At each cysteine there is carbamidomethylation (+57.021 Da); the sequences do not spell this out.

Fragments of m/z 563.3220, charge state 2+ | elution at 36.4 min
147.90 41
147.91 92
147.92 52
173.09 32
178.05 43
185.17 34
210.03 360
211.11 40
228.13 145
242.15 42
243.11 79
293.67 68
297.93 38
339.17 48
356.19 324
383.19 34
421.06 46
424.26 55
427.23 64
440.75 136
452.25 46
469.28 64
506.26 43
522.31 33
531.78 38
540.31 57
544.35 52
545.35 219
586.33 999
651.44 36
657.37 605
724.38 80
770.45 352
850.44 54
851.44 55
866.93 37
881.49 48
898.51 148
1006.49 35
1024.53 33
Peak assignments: {"211.11": "b2-NH3", "228.13": "b2", "242.15": "internal-QL", "243.11": "internal-NQ", "293.67": "y6²⁺", "339.17": "b3-NH3", "356.19": "b3", "427.23": "internal-NQLA", "440.75": "y9-H2O²⁺", "452.25": "b4-NH3", "469.28": "b4", "540.31": "b5", "586.33": "y6", "657.37": "y7", "770.45": "y8", "881.49": "y9-NH3", "898.51": "y9"}
Peptide matches:
1) LNQLAPSAVGR 90%
Elemental formula: C48H84N16O15
Calculated monoisotopic mass: 1124.6302 Da
Matched intensity: 68%
Protein match: DNA 3'-5' helicase (pcrA, A0A916KMT2)
Neutral mass: 1124.629 Da

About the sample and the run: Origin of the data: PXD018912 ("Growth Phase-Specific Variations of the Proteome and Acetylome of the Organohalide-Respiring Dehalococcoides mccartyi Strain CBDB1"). Species sampled: Dehalococcoides mccartyi CBDB1. The study examines how the proteome and the lysine acetylome of the organohalide-respiring bacterium Dehalococcoides mccartyi strain CBDB1 change across growth phases when it grows on 1,2,3-trichlorobenzene. Triplicate cultures were harvested in exponential and stationary phase. A second experiment also covered the inoculum and a control culture without electron acceptor, alongside transcript quantification of reductive dehalogenase genes. The digestion used trypsin.